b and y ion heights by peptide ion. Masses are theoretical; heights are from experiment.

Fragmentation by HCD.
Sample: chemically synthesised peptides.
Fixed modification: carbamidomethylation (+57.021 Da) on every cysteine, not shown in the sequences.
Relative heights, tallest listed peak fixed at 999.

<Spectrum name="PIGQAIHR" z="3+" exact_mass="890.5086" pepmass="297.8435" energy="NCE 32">
<mass_to_charge>156.593 175.119 211.144 213.135 268.166 312.178 341.193 396.224 425.262 496.299 624.358 681.379</mass_to_charge>
<RelativeIntensity>120 999 150 30 160 759 20 120 270 460 70 440</RelativeIntensity>
<label>"y2^2" "y1" "b2" "y3^2" "b3" "y2" "y6^2" "b4" "y3" "y4" "y5" "y6"</label>
</Spectrum>

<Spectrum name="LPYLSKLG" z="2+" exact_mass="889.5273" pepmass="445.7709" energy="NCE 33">
<mass_to_charge>189.123 211.144 317.218 340.703 351.713 374.207 389.229 404.250 487.292 517.334 680.398 702.419 777.451</mass_to_charge>
<RelativeIntensity>100 140 160 10 130 200 999 300 20 410 430 100 130</RelativeIntensity>
<label>"y2" "b2" "y3" "y6^2" "b6^2" "b3" "y7^2" "y4" "b4" "y5" "y6" "b6" "y7"</label>
</Spectrum>

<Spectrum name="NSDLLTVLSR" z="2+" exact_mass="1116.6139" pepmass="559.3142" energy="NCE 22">
<mass_to_charge>175.119 202.082 262.151 317.109 375.235 430.193 474.303 502.293 543.277 575.351 644.325 688.435 743.393 801.519 856.477 916.546 1003.578</mass_to_charge>
<RelativeIntensity>40 539 180 370 260 430 250 40 270 999 60 699 30 240 20 360 40</RelativeIntensity>
<label>"y1" "b2" "y2" "b3" "y3" "b4" "y4" "y9^2" "b5" "y5" "b6" "y6" "b7" "y7" "b8" "y8" "y9"</label>
</Spectrum>

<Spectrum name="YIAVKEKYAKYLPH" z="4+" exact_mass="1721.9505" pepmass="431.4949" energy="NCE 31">
<mass_to_charge>156.077 253.130 265.142 277.155 329.190 348.192 364.708 366.214 426.240 446.240 453.255 459.263 482.942 510.287 520.636 529.277 574.809 597.848 638.856 657.372 679.379 688.390 723.909 728.409 891.472 1019.567 1148.610 1194.688</mass_to_charge>
<RelativeIntensity>949 989 30 150 60 40 50 140 200 80 20 240 999 110 270 170 200 80 539 90 20 160 110 80 60 30 20 30</RelativeIntensity>
<label>"y1" "y2" "y4^2" "b2" "y5^2" "b3" "y6^2" "y3" "y10^3" "y7^2" "b11^3" "y11^3" "y12^3" "y8^2" "y13^3" "y4" "y9^2" "b10^2" "y10^2" "y5" "b11^2" "y11^2" "y12^2" "y6" "y7" "y8" "y9" "b10"</label>
</Spectrum>

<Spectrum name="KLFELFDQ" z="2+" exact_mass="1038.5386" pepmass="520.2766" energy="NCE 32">
<mass_to_charge>147.076 242.186 262.103 389.255 409.172 518.297 631.381 778.450 893.477</mass_to_charge>
<RelativeIntensity>999 321 845 500 178 940 535 250 369</RelativeIntensity>
<label>"y1" "b2" "y2" "b3" "y3" "b4" "b5" "b6" "b7"</label>
</Spectrum>